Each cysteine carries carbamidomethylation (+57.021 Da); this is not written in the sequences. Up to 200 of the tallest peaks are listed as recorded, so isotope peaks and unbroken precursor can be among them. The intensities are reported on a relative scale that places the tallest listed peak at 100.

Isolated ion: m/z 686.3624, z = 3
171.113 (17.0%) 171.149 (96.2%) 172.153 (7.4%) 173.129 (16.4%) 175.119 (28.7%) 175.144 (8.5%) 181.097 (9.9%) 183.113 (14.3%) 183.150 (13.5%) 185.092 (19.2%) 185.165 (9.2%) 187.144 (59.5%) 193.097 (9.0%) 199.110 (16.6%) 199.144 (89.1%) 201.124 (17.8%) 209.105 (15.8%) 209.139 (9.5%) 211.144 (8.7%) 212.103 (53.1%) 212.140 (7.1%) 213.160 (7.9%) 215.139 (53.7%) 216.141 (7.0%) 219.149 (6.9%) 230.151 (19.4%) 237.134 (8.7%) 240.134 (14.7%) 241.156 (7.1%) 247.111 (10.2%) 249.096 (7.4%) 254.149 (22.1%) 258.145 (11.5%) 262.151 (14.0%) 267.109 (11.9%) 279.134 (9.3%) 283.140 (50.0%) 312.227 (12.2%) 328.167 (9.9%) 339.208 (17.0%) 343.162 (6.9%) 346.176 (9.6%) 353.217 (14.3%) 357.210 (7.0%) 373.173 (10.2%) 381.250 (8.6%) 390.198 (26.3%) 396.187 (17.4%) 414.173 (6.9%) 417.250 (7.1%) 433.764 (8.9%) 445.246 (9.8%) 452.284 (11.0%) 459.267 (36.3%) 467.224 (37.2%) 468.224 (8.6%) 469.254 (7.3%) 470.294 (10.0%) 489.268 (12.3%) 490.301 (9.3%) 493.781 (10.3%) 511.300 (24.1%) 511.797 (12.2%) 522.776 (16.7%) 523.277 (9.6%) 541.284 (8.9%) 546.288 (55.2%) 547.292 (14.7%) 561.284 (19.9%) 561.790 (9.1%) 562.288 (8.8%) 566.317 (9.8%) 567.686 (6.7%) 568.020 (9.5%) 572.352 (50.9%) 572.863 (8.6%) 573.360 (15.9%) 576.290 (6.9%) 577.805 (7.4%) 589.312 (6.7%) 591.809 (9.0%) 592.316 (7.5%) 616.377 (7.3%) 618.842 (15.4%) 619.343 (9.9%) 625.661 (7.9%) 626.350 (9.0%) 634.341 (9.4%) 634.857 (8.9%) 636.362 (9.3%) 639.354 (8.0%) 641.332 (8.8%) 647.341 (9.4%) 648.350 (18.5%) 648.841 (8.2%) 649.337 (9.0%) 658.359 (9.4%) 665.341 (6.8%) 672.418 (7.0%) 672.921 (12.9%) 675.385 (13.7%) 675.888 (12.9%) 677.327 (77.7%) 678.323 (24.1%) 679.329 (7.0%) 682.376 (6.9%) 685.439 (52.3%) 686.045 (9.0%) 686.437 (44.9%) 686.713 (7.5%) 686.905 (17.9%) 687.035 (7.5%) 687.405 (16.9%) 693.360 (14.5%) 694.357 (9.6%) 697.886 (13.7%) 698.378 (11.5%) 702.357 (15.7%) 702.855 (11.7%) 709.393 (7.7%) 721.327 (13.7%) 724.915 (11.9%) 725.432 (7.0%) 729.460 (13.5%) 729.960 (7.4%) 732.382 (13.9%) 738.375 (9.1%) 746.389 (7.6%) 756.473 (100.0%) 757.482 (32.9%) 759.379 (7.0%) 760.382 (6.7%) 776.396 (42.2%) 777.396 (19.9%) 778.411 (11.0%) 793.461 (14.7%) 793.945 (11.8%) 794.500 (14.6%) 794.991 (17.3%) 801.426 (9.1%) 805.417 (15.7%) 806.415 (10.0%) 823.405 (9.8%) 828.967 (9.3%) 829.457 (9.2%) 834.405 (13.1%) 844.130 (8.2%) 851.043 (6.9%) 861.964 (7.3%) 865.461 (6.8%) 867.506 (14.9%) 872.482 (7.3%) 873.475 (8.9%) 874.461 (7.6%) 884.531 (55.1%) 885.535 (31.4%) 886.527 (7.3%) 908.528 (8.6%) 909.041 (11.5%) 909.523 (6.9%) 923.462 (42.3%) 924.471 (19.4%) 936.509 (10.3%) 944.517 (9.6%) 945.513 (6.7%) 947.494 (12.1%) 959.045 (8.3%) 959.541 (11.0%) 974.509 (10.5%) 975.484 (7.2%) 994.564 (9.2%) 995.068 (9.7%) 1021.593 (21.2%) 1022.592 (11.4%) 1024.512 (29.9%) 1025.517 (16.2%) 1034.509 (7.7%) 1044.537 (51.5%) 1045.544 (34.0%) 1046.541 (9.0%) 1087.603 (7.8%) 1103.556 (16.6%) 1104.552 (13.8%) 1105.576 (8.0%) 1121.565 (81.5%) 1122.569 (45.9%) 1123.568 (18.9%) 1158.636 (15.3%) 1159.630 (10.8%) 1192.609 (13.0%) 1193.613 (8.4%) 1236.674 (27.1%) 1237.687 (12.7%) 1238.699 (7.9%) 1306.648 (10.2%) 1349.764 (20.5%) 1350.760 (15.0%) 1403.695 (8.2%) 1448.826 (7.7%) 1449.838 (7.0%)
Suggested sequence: VVISAPSPNAPTFVMGVNEK (almost certain)
Chemical formula: C92H149N23O28S; Calculated mass: 2056.0663 Da; Precursor mass error: -0.5 ppm; Share of listed intensity explained: 33%; Cleavages seen: 14 of 19; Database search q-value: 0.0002; Stretches of unproven order: S4-A5, P6-S7, N18-K20
Matched peaks:
ion	m/z
a2	171.149
a2 13C	172.153
b2	199.144
y2-H2O	258.145
int PNA	283.140
b3	312.227
int PTF-H2O	328.167
int VNE	343.162
int PTF	346.176
y3-NH3	373.173
b4-H2O	381.250
y3	390.198
int PSPN	396.187
int PTFV	445.246
b5-H2O	452.284
int PSPNA	467.224
int PSPNA 13C	468.224
b5	470.294
y4	489.268
y5	546.288
y5 13C	547.292
y10^2	561.284
y10^2 13C	561.790
y10^2 13C2	562.288
b7-H2O	636.362
y6	677.327
y13^2	702.357
y13^2 13C	702.855
y7-NH3	759.379
y7-NH3 13C	760.382
y7	776.396
y7 13C	777.396
y8	923.462
y8 13C	924.471
b10	936.509
y9	1024.512
y9 13C	1025.517
y10-H2O	1103.556
y10-H2O 13C	1104.552
y10	1121.565
y10 13C	1122.569
y10 13C2	1123.568
y11	1192.609
y11 13C	1193.613
y12	1306.648
y13	1403.695

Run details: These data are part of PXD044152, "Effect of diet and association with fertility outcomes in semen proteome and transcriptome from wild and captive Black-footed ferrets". Organism: Mustela nigripes. Semen pellets lysed in RIPA buffer with protease/phosphatase inhibitors; S-Trap tryptic digestion; C18 nanoLC (60 min) on Orbitrap Exploris 480, data-dependent top-30 HCD acquisition; label-free quantification with MSFragger/IonQuant. Sample details: material: semen (pooled by diet group); method: C18 nanoLC 60 min, Orbitrap Exploris 480, data-dependent acquisition. The digest was prepared with trypsin.